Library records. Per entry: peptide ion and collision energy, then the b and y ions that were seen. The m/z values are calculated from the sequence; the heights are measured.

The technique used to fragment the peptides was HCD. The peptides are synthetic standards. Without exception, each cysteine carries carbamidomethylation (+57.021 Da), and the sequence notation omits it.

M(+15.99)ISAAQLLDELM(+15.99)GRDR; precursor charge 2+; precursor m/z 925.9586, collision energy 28
[175.119,78] [y(1)]; [261.127,14] [b(2)]; [290.146,8] [y(2)]; [348.159,4] [b(3)]; [419.196,4] [b(4)]; [490.233,9] [b(5)]; [503.268,5] [y(4)]; [618.292,13] [b(6)]; [681.346,3] [y(11)²⁺]; [716.864,4] [y(12)²⁺]
[731.376,22] [b(7)]; [752.383,4] [y(13)²⁺]; [763.388,15] [y(6)]; [795.899,11] [y(14)²⁺]; [844.460,16] [b(8)]; [852.441,17] [y(15)²⁺]; [892.431,100] [y(7)]; [959.487,48] [b(9)]; [1007.457,3] [y(8)]; [1088.529,3] [b(10)]
[1676.798,21] [b(15)]

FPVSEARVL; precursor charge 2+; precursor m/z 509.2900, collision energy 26
[245.128,23] [b(2)]; [344.197,10] [b(3)]; [387.229,2] [y(7)²⁺]; [394.208,3] [b(7)²⁺]; [431.229,3] [b(4)]; [435.756,100] [y(8)²⁺]; [443.743,4] [b(8)²⁺]; [458.309,8] [y(4)]; [560.271,1] [b(5)]; [587.351,9] [y(5)]
[674.383,61] [y(6)]; [773.452,48] [y(7)]; [870.504,12] [y(8)]

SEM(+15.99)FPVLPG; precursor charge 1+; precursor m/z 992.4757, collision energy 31
[173.092,26] [y(2)]; [286.176,19] [y(3)]; [364.117,100] [b(3)]; [482.297,24] [y(5)]; [511.186,49] [b(4)]; [608.238,29] [b(5)]; [629.366,11] [y(6)]; [707.307,45] [b(6)]; [820.391,25] [b(7)]

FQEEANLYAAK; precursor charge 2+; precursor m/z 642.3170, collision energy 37
[147.113,51] [y(1)]; [218.150,61] [y(2)]; [276.134,98] [b(2)]; [289.187,90] [y(3)]; [405.177,14] [b(3)]; [452.250,100] [y(4)]; [565.334,35] [y(5)]; [679.377,27] [y(6)]; [750.414,39] [y(7)]; [832.384,3] [b(7)]
[879.457,33] [y(8)]; [1008.500,48] [y(9)]; [1136.558,3] [y(10)]

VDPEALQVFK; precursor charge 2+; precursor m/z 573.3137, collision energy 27
[147.113,1] [y(1)]; [215.103,6] [b(2)]; [294.181,1] [y(2)]; [466.266,100] [y(8)²⁺]; [521.308,1] [y(4)]; [523.779,3] [y(9)²⁺]; [634.392,2] [y(5)]; [705.429,6] [y(6)]; [834.472,3] [y(7)]; [931.525,11] [y(8)]
[1046.552,1] [y(9)]

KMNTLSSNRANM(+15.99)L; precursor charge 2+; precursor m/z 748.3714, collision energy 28
[260.143,22] [b(2)]; [279.137,13] [y(2)]; [374.186,18] [b(3)]; [393.180,7] [y(3)]; [464.217,4] [y(4)]; [475.233,9] [b(4)]; [552.285,4] [b(10)²⁺]; [588.317,31] [b(5)]; [609.306,16] [b(11)²⁺]; [618.804,3] [y(11)²⁺]
[620.318,6] [y(5)]; [675.349,13] [b(6)]; [682.824,42] [b(12)²⁺]; [684.324,9] [y(12)²⁺]; [734.361,11] [y(6)]; [762.381,4] [b(7)]; [821.393,27] [y(7)]; [908.425,100] [y(8)]; [1021.510,37] [y(9)]; [1032.526,6] [b(9)]
[1103.563,8] [b(10)]; [1122.557,31] [y(10)]; [1217.606,4] [b(11)]; [1236.600,43] [y(11)]; [1367.641,21] [y(12)]

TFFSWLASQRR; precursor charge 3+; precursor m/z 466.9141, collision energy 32
[175.119,5] [y(1)]; [249.123,7] [b(2)]; [309.178,1] [y(5)²⁺]; [365.720,3] [y(6)²⁺]; [458.759,7] [y(7)²⁺]; [502.275,29] [y(8)²⁺]; [575.809,100] [y(9)²⁺]; [617.348,3] [y(5)]; [649.344,14] [y(10)²⁺]; [730.432,2] [y(6)]

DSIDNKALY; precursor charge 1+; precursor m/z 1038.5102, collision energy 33
[182.081,2] [y(1)]; [203.066,18] [b(2)]; [295.165,3] [y(2)]; [316.150,14] [b(3)]; [431.177,27] [b(4)]; [494.297,22] [y(4)]; [545.220,18] [b(5)]; [608.340,6] [y(5)]; [673.315,15] [b(6)]; [723.367,3] [y(6)]
[744.352,100] [b(7)]; [857.436,27] [b(8)]

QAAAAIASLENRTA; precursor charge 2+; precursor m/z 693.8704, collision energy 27
[200.103,29] [b(2)]; [271.140,26] [b(3)]; [342.177,15] [b(4)]; [413.214,22] [b(5)]; [461.247,11] [y(4)]; [526.298,13] [b(6)]; [590.289,19] [y(5)]; [597.336,6] [b(7)]; [649.347,14] [b(13)²⁺]; [684.367,15] [b(8)]
[703.373,15] [y(6)]; [790.405,50] [y(7)]; [861.442,100] [y(8)]; [974.527,51] [y(9)]; [1045.564,44] [y(10)]; [1116.601,24] [y(11)]; [1187.638,28] [y(12)]

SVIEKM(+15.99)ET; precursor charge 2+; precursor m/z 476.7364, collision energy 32
[120.066,24] [y(1)]; [187.108,99] [b(2)]; [300.192,8] [b(3)]; [383.686,25] [y(6)²⁺]; [396.144,37] [y(3)]; [429.234,3] [b(4)]; [524.238,82] [y(4)]; [557.329,2] [b(5)]; [653.281,69] [y(5)]; [704.365,7] [b(6)]
[766.365,100] [y(6)]; [833.407,3] [b(7)]

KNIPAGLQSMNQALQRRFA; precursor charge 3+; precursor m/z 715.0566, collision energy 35
[243.145,11] [b(2)]; [339.196,11] [y(5)²⁺]; [356.229,17] [b(3)]; [393.224,2] [y(3)]; [661.343,3] [y(11)²⁺]; [725.373,3] [y(12)²⁺]; [781.915,1] [y(13)²⁺]; [810.425,8] [y(14)²⁺]; [845.944,9] [y(15)²⁺]; [894.470,100] [y(16)²⁺]
[951.012,11] [y(17)²⁺]; [1008.034,10] [y(18)²⁺]